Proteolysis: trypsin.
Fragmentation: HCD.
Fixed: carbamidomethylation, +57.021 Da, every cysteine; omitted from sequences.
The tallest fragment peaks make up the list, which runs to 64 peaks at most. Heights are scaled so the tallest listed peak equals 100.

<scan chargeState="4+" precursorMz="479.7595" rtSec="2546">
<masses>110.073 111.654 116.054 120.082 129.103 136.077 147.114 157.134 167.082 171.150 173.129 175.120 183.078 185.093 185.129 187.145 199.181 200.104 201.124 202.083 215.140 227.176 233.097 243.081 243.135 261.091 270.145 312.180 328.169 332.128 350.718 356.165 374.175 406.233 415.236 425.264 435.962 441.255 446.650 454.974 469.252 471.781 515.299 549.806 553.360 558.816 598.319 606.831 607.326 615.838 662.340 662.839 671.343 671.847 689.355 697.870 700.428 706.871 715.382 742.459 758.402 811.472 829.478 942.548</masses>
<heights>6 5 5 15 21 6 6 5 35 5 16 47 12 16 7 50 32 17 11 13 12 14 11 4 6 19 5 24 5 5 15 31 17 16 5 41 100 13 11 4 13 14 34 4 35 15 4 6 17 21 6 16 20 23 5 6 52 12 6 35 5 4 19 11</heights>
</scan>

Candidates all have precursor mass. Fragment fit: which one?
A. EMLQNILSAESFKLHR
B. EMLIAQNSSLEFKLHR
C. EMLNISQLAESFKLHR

EMLIAQNSSLEFKLHR, candidate B.

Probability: 99%
Fragment assignments: immonium H (110.073) | immonium F (120.082) | internal IA-28 (157.134) | internal SL-28 (173.129) | y1 (175.120) | internal IA (185.129) | internal LI-28 (199.181) | internal AQ (200.104) | internal SL (201.124) | internal NS (202.083) | internal LE-28 (215.140) | internal LI (227.176) | a2 (233.097) | b2-18 (243.081) | internal LE (243.135) | b2 (261.091) | y2 (312.180) | y5(2+) (350.718) | b3-18 (356.165) | b3 (374.175) | y6-18(2+) (406.233) | y6(2+) (415.236) | y3 (425.264) | b4-18 (469.252) | y7(2+) (471.781) | y8(2+) (515.299) | y9-18(2+) (549.806) | y4 (553.360) | y9(2+) (558.816) | y10-18(2+) (606.831) | y10-17(2+) (607.326) | y10(2+) (615.838) | y11-17(2+) (671.343) | y11-17(2+) isotope (671.847) | y5 (700.428) | y12-17(2+) (706.871) | y12(2+) (715.382) | y6-18 (811.472) | y6 (829.478) | y7 (942.548)